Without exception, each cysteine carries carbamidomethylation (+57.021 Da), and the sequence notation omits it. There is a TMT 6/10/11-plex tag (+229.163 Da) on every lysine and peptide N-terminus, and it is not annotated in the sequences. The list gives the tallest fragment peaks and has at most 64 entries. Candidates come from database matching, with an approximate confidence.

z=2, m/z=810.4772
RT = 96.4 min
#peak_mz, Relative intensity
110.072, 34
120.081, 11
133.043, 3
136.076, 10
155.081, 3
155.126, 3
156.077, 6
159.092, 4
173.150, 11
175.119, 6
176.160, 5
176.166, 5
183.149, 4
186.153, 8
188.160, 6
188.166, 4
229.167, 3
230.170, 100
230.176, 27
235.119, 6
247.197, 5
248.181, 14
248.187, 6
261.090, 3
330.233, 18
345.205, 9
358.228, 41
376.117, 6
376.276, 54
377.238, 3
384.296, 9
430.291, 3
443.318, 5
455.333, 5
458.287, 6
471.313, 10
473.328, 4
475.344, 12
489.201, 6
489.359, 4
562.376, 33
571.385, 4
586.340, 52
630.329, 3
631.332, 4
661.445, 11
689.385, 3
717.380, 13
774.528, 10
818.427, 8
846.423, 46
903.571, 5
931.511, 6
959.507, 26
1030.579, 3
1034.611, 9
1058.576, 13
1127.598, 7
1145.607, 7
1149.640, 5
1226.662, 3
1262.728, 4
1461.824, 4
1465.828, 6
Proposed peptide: QLDMELVSVK, confident
Calculated monoisotopic mass: 1618.9370 Da | Bond coverage: 9 of 9 | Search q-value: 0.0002 | Residues the ladder does not order: none
Marked peaks: y1 = 376.276; y2 = 475.344; y3 = 562.376; y4 = 661.445; y5 = 774.528; y6 = 903.571; y7 = 1034.611; y8 = 1149.640; y9 = 1262.728; b1 = 358.228; b2 = 471.313; b3 = 586.340; b4 = 717.380; b5 = 846.423; b6 = 959.507; b7 = 1058.576; b8 = 1145.607; b8-H2O = 1127.598; b9-H2O = 1226.662; a1 = 330.233; a2 = 443.318; a4 = 689.385; a5 = 818.427; a6 = 931.511; a7 = 1030.579; int ME = 261.090; int DME = 376.117; int LDME = 489.201; whole tag = 230.170

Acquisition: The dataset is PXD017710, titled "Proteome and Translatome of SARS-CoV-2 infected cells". Derived from Homo sapiens. Sample details: run type: fraction series; material: cells; fraction: 5. Proteolytic enzyme: trypsin. Precursors were fragmented using HCD; instrument: Q Exactive HF.